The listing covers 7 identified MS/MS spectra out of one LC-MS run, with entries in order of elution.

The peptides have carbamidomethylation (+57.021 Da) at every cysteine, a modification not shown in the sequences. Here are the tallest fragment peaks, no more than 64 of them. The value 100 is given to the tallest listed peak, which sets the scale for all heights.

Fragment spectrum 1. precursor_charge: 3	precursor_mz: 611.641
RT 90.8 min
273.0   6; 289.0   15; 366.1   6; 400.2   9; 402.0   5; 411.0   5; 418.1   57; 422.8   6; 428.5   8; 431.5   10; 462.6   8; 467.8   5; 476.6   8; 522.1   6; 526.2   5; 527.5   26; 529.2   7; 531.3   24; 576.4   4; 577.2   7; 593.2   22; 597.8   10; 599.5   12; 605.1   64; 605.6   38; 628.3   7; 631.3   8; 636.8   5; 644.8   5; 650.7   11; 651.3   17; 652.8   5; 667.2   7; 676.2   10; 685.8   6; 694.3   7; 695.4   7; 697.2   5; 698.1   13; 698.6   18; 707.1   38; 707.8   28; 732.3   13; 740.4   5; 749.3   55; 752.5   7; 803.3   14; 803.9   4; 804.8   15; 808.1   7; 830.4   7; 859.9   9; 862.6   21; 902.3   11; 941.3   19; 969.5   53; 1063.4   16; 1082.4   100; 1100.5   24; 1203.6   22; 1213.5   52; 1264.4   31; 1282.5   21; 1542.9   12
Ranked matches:
#1 LGYQEHQIIMSLENR selected as M+2, very high
Matched intensity: 54%; Cleavages seen: 8 of 14; Taxon: Desulfobacula toluolica; Neutral mass: 1831.901 Da (M+2 peak)
Fragment ions:
273.0   6 [none]; 289.0   15 [y2]; 366.1   6 [none]; 400.2   9 [y3-H2O]; 402.0   5 [none]; 411.0   5 [none]; 418.1   57 [y3]; 422.8   6 [y7-H2O++]; 428.5   8 [b7++]; 431.5   10 [y7++]; 462.6   8 [none]; 467.8   5 [none]; 476.6   8 [b8-NH3++ or b8-H2O++]; 522.1   6 [none]; 526.2   5 [none]; 527.5   26 [none]; 529.2   7 [none]; 531.3   24 [y4]; 576.4   4 [none]; 577.2   7 [none]; 593.2   22 [none]; 597.8   10 [none]; 599.5   12 [none]; 605.1   64 [precursor-H2O+++]; 605.6   38 [none]; 628.3   7 [none]; 631.3   8 [none]; 636.8   5 [none]; 644.8   5 [none]; 650.7   11 [none]; 651.3   17 [b11++]; 652.8   5 [none]; 667.2   7 [none]; 676.2   10 [none]; 685.8   6 [y11++]; 694.3   7 [none]; 695.4   7 [none]; 697.2   5 [none]; 698.1   13 [none]; 698.6   18 [b12-H2O++]; 707.1   38 [b12++]; 707.8   28 [none]; 732.3   13 [y6-NH3]; 740.4   5 [y12-H2O++]; 749.3   55 [y6]; 752.5   7 [none]; 803.3   14 [none]; 803.9   4 [none]; 804.8   15 [none]; 808.1   7 [none]; 830.4   7 [none]; 859.9   9 [none]; 862.6   21 [y7]; 902.3   11 [none]; 941.3   19 [none]; 969.5   53 [b8]; 1063.4   16 [none]; 1082.4   100 [b9]; 1100.5   24 [none]; 1203.6   22 [none]; 1213.5   52 [b10]; 1264.4   31 [none]; 1282.5   21 [none]; 1542.9   12 [b13]

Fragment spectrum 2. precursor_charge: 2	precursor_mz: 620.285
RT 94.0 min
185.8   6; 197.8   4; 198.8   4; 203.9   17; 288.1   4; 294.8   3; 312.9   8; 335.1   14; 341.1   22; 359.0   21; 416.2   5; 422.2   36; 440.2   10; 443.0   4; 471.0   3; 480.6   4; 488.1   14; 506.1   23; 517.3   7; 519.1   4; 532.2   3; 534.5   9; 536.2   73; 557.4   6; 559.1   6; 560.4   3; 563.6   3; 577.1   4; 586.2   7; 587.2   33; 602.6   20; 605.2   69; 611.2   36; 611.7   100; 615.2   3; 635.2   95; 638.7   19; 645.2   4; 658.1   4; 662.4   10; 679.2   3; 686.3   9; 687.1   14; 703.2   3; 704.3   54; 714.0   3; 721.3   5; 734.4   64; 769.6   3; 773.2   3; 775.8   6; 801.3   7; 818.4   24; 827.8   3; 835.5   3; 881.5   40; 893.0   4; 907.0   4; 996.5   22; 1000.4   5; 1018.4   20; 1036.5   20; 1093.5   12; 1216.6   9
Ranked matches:
#1 N(+0.98)GADFVVNSMGK, very high
Matched intensity: 74%; Cleavages seen: 10 of 11; Taxon: Desulfobacula toluolica; Neutral mass: 1238.555 Da
Fragment ions:
185.8   6 [none]; 197.8   4 [none]; 198.8   4 [none]; 203.9   17 [none]; 288.1   4 [none]; 294.8   3 [none]; 312.9   8 [none]; 335.1   14 [y3]; 341.1   22 [b4-H2O]; 359.0   21 [b4 or y7-H2O++]; 416.2   5 [none]; 422.2   36 [y4]; 440.2   10 [none]; 443.0   4 [none]; 471.0   3 [none]; 480.6   4 [none]; 488.1   14 [b5-H2O]; 506.1   23 [b5]; 517.3   7 [none]; 519.1   4 [none]; 532.2   3 [none]; 534.5   9 [y10++]; 536.2   73 [y5]; 557.4   6 [none]; 559.1   6 [none]; 560.4   3 [none]; 563.6   3 [none]; 577.1   4 [none]; 586.2   7 [none]; 587.2   33 [b6-H2O]; 602.6   20 [none]; 605.2   69 [b6]; 611.2   36 [none]; 611.7   100 [precursor-H2O++]; 615.2   3 [none]; 635.2   95 [y6]; 638.7   19 [none]; 645.2   4 [none]; 658.1   4 [none]; 662.4   10 [none]; 679.2   3 [none]; 686.3   9 [b7-H2O]; 687.1   14 [none]; 703.2   3 [none]; 704.3   54 [b7]; 714.0   3 [none]; 721.3   5 [none]; 734.4   64 [y7]; 769.6   3 [none]; 773.2   3 [none]; 775.8   6 [none]; 801.3   7 [b8-NH3]; 818.4   24 [b8]; 827.8   3 [none]; 835.5   3 [none]; 881.5   40 [y8]; 893.0   4 [none]; 907.0   4 [none]; 996.5   22 [y9]; 1000.4   5 [none]; 1018.4   20 [b10-H2O]; 1036.5   20 [b10]; 1093.5   12 [b11]; 1216.6   9 [none]

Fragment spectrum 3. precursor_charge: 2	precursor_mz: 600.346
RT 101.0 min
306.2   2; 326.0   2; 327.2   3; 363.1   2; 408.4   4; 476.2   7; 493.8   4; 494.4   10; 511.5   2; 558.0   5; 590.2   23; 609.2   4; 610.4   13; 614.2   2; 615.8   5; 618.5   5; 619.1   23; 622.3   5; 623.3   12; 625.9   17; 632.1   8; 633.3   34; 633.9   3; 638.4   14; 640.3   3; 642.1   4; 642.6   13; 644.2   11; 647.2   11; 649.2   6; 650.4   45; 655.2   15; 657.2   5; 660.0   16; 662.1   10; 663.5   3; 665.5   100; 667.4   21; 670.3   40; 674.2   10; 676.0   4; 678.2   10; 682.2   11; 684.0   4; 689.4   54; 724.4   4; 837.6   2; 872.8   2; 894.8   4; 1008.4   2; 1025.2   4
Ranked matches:
#1 VNALIVGGIGMR, very high
Matched intensity: 29%; Cleavages seen: 7 of 11; Taxon: Desulfobacula toluolica; Neutral mass: 1198.677 Da
Fragment ions:
306.2   2 [y2]; 326.0   2 [none]; 327.2   3 [none]; 363.1   2 [y3]; 408.4   4 [none]; 476.2   7 [y4]; 493.8   4 [y10++]; 494.4   10 [none]; 511.5   2 [none]; 558.0   5 [none]; 590.2   23 [y6]; 609.2   4 [none]; 610.4   13 [b6]; 614.2   2 [none]; 615.8   5 [none]; 618.5   5 [none]; 619.1   23 [none]; 622.3   5 [none]; 623.3   12 [none]; 625.9   17 [none]; 632.1   8 [none]; 633.3   34 [none]; 633.9   3 [none]; 638.4   14 [none]; 640.3   3 [none]; 642.1   4 [none]; 642.6   13 [none]; 644.2   11 [none]; 647.2   11 [none]; 649.2   6 [none]; 650.4   45 [b7-NH3]; 655.2   15 [none]; 657.2   5 [none]; 660.0   16 [none]; 662.1   10 [none]; 663.5   3 [none]; 665.5   100 [none]; 667.4   21 [b7]; 670.3   40 [none]; 674.2   10 [none]; 676.0   4 [none]; 678.2   10 [none]; 682.2   11 [none]; 684.0   4 [none]; 689.4   54 [y7]; 724.4   4 [b8]; 837.6   2 [b9]; 872.8   2 [none]; 894.8   4 [none]; 1008.4   2 [none]; 1025.2   4 [none]

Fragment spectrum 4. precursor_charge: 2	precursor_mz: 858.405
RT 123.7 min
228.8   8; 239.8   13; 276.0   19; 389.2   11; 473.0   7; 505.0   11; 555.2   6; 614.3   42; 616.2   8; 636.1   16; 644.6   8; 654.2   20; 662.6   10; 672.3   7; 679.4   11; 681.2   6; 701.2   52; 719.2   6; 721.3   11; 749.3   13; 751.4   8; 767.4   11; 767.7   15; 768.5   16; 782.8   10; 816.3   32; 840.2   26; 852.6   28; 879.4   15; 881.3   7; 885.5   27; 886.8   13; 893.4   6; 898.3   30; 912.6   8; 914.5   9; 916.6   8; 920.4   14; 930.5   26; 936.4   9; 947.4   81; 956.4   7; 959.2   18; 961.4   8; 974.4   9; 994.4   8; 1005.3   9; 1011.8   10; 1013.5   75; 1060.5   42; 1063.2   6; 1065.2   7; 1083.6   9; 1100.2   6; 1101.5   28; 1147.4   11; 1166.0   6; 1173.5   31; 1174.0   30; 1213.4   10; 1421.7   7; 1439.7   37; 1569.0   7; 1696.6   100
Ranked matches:
#1 EFDYVIMDSPAGIEK selected as M+2, very high
Matched intensity: 40%; Cleavages seen: 9 of 14; Taxon: Desulfobacula toluolica; Neutral mass: 1714.795 Da (M+2 peak)
Fragment ions:
228.8   8 [none]; 239.8   13 [none]; 276.0   19 [y2]; 389.2   11 [y3]; 473.0   7 [none]; 505.0   11 [none]; 555.2   6 [b4]; 614.3   42 [y6]; 616.2   8 [none]; 636.1   16 [b5-H2O]; 644.6   8 [none]; 654.2   20 [b5]; 662.6   10 [none]; 672.3   7 [none]; 679.4   11 [none]; 681.2   6 [none]; 701.2   52 [y7]; 719.2   6 [y13++]; 721.3   11 [none]; 749.3   13 [b6-H2O]; 751.4   8 [none]; 767.4   11 [b6]; 767.7   15 [none]; 768.5   16 [none]; 782.8   10 [none]; 816.3   32 [y8]; 840.2   26 [none]; 852.6   28 [none]; 879.4   15 [none]; 881.3   7 [b7-NH3]; 885.5   27 [none]; 886.8   13 [none]; 893.4   6 [none]; 898.3   30 [b7]; 912.6   8 [none]; 914.5   9 [none]; 916.6   8 [none]; 920.4   14 [none]; 930.5   26 [none]; 936.4   9 [none]; 947.4   81 [y9]; 956.4   7 [none]; 959.2   18 [none]; 961.4   8 [none]; 974.4   9 [none]; 994.4   8 [none]; 1005.3   9 [none]; 1011.8   10 [none]; 1013.5   75 [b8]; 1060.5   42 [y10]; 1063.2   6 [none]; 1065.2   7 [none]; 1083.6   9 [none]; 1100.2   6 [none]; 1101.5   28 [none]; 1147.4   11 [none]; 1166.0   6 [none]; 1173.5   31 [none]; 1174.0   30 [none]; 1213.4   10 [none]; 1421.7   7 [none]; 1439.7   37 [none]; 1569.0   7 [none]; 1696.6   100 [none]

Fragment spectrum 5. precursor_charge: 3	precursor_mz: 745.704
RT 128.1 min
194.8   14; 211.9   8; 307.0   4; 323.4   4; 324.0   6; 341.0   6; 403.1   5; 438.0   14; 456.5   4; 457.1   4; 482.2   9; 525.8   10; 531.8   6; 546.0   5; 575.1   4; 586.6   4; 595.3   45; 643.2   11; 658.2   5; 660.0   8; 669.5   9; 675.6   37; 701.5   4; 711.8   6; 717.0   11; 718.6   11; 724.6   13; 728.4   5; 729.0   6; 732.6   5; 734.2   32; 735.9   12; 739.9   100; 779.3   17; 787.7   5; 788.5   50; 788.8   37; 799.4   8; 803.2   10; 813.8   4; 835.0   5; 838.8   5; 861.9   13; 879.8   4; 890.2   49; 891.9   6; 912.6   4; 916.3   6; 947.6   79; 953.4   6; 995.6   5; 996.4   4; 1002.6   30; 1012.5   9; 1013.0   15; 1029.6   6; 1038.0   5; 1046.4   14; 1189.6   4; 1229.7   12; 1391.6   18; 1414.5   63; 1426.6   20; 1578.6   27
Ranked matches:
#1 NPEN(+0.98)GFPSSDPELFKEVLSK, high
Matched intensity: 40%; Cleavages seen: 8 of 19; Taxon: Desulfobacula toluolica; Neutral mass: 2234.090 Da
Fragment ions:
194.8   14 [none]; 211.9   8 [b2]; 307.0   4 [none]; 323.4   4 [none]; 324.0   6 [none]; 341.0   6 [b3]; 403.1   5 [none]; 438.0   14 [b4-H2O]; 456.5   4 [none]; 457.1   4 [none]; 482.2   9 [y8++]; 525.8   10 [none]; 531.8   6 [none]; 546.0   5 [none]; 575.1   4 [none]; 586.6   4 [none]; 595.3   45 [y10++]; 643.2   11 [b6-NH3]; 658.2   5 [none]; 660.0   8 [b6]; 669.5   9 [y18-H2O+++]; 675.6   37 [y18+++]; 701.5   4 [none]; 711.8   6 [none]; 717.0   11 [none]; 718.6   11 [none]; 724.6   13 [none]; 728.4   5 [none]; 729.0   6 [none]; 732.6   5 [none]; 734.2   32 [none]; 735.9   12 [none]; 739.9   100 [none]; 779.3   17 [none]; 787.7   5 [none]; 788.5   50 [y14++]; 788.8   37 [none]; 799.4   8 [none]; 803.2   10 [none]; 813.8   4 [none]; 835.0   5 [none]; 838.8   5 [none]; 861.9   13 [y15++]; 879.8   4 [none]; 890.2   49 [y16++]; 891.9   6 [none]; 912.6   4 [none]; 916.3   6 [none]; 947.6   79 [y17++]; 953.4   6 [none]; 995.6   5 [none]; 996.4   4 [none]; 1002.6   30 [none]; 1012.5   9 [none]; 1013.0   15 [y18++]; 1029.6   6 [none]; 1038.0   5 [none]; 1046.4   14 [b10]; 1189.6   4 [y10]; 1229.7   12 [none]; 1391.6   18 [y12]; 1414.5   63 [none]; 1426.6   20 [none]; 1578.6   27 [none]

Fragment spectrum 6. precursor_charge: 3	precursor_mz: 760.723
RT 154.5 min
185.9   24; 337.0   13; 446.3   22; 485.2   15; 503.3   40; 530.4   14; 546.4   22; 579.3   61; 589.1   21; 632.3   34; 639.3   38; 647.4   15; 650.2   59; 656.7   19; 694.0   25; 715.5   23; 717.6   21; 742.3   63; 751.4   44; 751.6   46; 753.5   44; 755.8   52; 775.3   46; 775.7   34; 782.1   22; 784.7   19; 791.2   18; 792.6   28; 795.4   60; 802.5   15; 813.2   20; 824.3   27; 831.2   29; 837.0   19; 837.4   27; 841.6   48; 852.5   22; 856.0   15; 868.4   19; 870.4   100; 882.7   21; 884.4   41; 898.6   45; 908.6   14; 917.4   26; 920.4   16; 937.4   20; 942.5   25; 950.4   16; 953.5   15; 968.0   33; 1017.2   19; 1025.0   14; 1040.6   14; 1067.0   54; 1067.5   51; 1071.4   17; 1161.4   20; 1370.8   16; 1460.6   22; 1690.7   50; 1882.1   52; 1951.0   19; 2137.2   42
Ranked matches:
#1 MVSDIALDPEIGEIYEGTVVK selected as M+2, high
Matched intensity: 29%; Cleavages seen: 14 of 20; Taxon: Desulfobacula toluolica; Neutral mass: 2279.147 Da (M+2 peak)
Fragment ions:
185.9   24 [none]; 337.0   13 [none]; 446.3   22 [y4]; 485.2   15 [y5-H2O]; 503.3   40 [y5]; 530.4   14 [none]; 546.4   22 [b5]; 579.3   61 [none]; 589.1   21 [none]; 632.3   34 [y6]; 639.3   38 [none]; 647.4   15 [none]; 650.2   59 [none]; 656.7   19 [none]; 694.0   25 [none]; 715.5   23 [none]; 717.6   21 [y13++]; 742.3   63 [b14++]; 751.4   44 [none]; 751.6   46 [none]; 753.5   44 [none]; 755.8   52 [none]; 775.3   46 [y14++]; 775.7   34 [none]; 782.1   22 [none]; 784.7   19 [none]; 791.2   18 [none]; 792.6   28 [none]; 795.4   60 [y7]; 802.5   15 [none]; 813.2   20 [none]; 824.3   27 [b15++]; 831.2   29 [y15++]; 837.0   19 [none]; 837.4   27 [none]; 841.6   48 [none]; 852.5   22 [none]; 856.0   15 [none]; 868.4   19 [none]; 870.4   100 [none]; 882.7   21 [none]; 884.4   41 [none]; 898.6   45 [none]; 908.6   14 [y8]; 917.4   26 [b17++]; 920.4   16 [none]; 937.4   20 [none]; 942.5   25 [b9]; 950.4   16 [none]; 953.5   15 [none]; 968.0   33 [none]; 1017.2   19 [b19++]; 1025.0   14 [y19++]; 1040.6   14 [none]; 1067.0   54 [b20++]; 1067.5   51 [none]; 1071.4   17 [b10]; 1161.4   20 [none]; 1370.8   16 [b13]; 1460.6   22 [none]; 1690.7   50 [none]; 1882.1   52 [none]; 1951.0   19 [none]; 2137.2   42 [none]

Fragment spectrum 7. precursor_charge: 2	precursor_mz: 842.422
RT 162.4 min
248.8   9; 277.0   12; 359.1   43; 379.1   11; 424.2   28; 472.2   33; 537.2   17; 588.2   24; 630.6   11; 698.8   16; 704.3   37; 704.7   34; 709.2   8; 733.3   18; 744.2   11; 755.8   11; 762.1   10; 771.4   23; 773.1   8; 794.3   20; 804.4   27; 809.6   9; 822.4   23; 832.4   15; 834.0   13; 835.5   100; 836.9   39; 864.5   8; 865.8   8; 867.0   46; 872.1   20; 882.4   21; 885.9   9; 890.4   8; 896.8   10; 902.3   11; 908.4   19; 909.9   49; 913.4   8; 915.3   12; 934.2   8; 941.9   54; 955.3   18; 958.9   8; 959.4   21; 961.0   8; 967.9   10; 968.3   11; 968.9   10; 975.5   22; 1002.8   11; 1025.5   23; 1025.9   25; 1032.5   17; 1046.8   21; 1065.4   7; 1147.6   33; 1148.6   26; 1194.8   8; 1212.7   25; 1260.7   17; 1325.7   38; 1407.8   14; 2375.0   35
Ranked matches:
#1 YLFIN(+0.98)GGFAEVLPDK, very high
Matched intensity: 30%; Cleavages seen: 8 of 14; Taxon: Desulfobacula toluolica; Neutral mass: 1682.829 Da
Fragment ions:
248.8   9 [none]; 277.0   12 [none]; 359.1   43 [y3]; 379.1   11 [none]; 424.2   28 [b3]; 472.2   33 [y4]; 537.2   17 [b4]; 588.2   24 [none]; 630.6   11 [none]; 698.8   16 [none]; 704.3   37 [y13++]; 704.7   34 [none]; 709.2   8 [b6]; 733.3   18 [none]; 744.2   11 [none]; 755.8   11 [none]; 762.1   10 [none]; 771.4   23 [y7]; 773.1   8 [none]; 794.3   20 [none]; 804.4   27 [none]; 809.6   9 [none]; 822.4   23 [none]; 832.4   15 [none]; 834.0   13 [none]; 835.5   100 [none]; 836.9   39 [none]; 864.5   8 [none]; 865.8   8 [none]; 867.0   46 [none]; 872.1   20 [none]; 882.4   21 [none]; 885.9   9 [none]; 890.4   8 [none]; 896.8   10 [none]; 902.3   11 [none]; 908.4   19 [none]; 909.9   49 [none]; 913.4   8 [b8]; 915.3   12 [none]; 934.2   8 [none]; 941.9   54 [none]; 955.3   18 [none]; 958.9   8 [none]; 959.4   21 [none]; 961.0   8 [none]; 967.9   10 [none]; 968.3   11 [none]; 968.9   10 [none]; 975.5   22 [y9]; 1002.8   11 [none]; 1025.5   23 [none]; 1025.9   25 [none]; 1032.5   17 [y10]; 1046.8   21 [none]; 1065.4   7 [none]; 1147.6   33 [y11]; 1148.6   26 [y11 13C]; 1194.8   8 [none]; 1212.7   25 [b11]; 1260.7   17 [y12]; 1325.7   38 [b12]; 1407.8   14 [y13]; 2375.0   35 [none]

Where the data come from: Taxon: Desulfobacula toluolica Tol2. Digestion of the proteins employed trypsin. Source instrument: Bruker Daltonics amaZon series. Fragment m/z values are accurate only to about 0.5.